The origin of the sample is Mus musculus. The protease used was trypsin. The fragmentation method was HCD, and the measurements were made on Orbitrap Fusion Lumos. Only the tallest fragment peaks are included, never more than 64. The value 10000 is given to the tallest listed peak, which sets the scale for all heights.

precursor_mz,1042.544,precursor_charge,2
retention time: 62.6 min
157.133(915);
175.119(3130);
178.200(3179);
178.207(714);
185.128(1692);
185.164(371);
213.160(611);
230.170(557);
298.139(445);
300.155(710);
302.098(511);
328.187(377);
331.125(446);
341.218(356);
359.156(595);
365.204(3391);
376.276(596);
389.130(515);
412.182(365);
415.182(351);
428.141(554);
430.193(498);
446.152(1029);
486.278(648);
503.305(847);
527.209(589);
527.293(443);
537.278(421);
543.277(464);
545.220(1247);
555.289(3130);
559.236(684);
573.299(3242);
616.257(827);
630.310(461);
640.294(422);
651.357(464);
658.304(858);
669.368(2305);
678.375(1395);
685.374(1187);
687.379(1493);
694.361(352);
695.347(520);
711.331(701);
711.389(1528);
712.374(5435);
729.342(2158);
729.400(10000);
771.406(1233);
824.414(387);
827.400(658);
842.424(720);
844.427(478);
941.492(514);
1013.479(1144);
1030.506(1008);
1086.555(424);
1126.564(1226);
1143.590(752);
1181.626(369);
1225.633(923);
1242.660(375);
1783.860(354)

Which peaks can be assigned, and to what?
729.400 → y6
712.374 → y6-NH3
175.119 → y1
555.289 → int. PEATR
669.368 → y11-H2O²⁺
729.342 → b8
185.128 → b2
711.389 → y6-H2O
678.375 → y11²⁺
771.406 → y13²⁺
1126.564 → y9-NH3
1013.479 → y8-NH3
1030.506 → y8
1225.633 → y10-NH3
157.133 → a2
503.305 → y4
1143.590 → y9
842.424 → b9
300.155 → int. ADI
711.331 → b8-H2O
827.400 → y7-NH3
486.278 → y4-NH3
213.160 → int. IV
359.156 → int. VGSD
389.130 → int. SDAD
941.492 → b10
302.098 → int. DAD
844.427 → y7
543.277 → b6
331.125 → int. GSDA
298.139 → int. PEA
824.414 → b9-H2O
328.187 → int. DIV
1242.660 → y10
185.164 → int. IV-CO
341.218 → b4
1783.860 → y16-NH3
415.182 → int. DADI

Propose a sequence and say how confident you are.
IAVGSDADIVIWDPEATRR
Certainty: 99%